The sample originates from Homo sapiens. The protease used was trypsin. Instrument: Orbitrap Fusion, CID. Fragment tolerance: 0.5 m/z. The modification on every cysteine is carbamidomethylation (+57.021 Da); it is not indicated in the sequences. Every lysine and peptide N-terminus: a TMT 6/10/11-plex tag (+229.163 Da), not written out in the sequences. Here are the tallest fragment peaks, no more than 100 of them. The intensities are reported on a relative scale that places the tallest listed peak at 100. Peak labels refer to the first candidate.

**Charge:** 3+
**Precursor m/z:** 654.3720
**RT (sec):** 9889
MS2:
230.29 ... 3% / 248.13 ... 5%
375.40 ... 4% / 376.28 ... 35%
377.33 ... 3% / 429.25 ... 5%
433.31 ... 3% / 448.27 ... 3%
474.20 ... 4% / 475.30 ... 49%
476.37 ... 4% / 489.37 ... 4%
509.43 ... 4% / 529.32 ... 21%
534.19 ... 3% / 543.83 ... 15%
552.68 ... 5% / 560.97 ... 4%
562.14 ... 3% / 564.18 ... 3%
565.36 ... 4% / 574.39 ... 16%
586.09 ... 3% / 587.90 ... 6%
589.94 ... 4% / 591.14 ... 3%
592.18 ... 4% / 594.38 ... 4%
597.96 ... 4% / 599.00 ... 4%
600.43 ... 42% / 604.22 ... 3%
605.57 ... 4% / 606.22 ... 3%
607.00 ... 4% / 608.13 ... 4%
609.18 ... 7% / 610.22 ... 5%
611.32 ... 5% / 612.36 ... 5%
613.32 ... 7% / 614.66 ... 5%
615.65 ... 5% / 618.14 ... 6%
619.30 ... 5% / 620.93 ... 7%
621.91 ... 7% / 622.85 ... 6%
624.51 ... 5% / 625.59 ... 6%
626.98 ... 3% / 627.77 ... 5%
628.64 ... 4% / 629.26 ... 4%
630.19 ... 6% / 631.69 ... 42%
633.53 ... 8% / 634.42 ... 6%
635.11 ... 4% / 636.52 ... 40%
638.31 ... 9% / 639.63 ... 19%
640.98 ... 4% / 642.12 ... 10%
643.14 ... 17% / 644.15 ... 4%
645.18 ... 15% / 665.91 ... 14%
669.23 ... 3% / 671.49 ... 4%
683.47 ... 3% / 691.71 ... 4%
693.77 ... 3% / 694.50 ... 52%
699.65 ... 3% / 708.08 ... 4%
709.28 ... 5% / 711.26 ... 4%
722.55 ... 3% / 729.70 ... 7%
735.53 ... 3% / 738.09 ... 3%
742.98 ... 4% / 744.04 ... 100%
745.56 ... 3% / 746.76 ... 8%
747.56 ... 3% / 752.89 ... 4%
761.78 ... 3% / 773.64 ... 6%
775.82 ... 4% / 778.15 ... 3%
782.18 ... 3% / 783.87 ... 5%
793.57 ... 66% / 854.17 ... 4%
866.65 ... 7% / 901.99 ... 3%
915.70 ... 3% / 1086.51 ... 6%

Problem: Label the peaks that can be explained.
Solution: 744.04 = b11++; 793.57 = b12++; 694.50 = b10++; 475.30 = y2; 600.43 = b8-H2O++; 376.28 = y1; 574.39 = y3; 543.83 = b7-H2O++; 665.91 = b9++; 476.37 = y2 isotope; 377.33 = y1 isotope; 448.27 = b2

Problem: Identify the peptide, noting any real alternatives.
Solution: {"MSFCVYSILGVVK": "99%"}

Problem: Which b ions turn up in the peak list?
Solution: b2, b9, b10, b11 and b12.

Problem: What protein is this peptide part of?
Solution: Exportin-5 (XPO5, Q9HAV4), residues 721 to 733.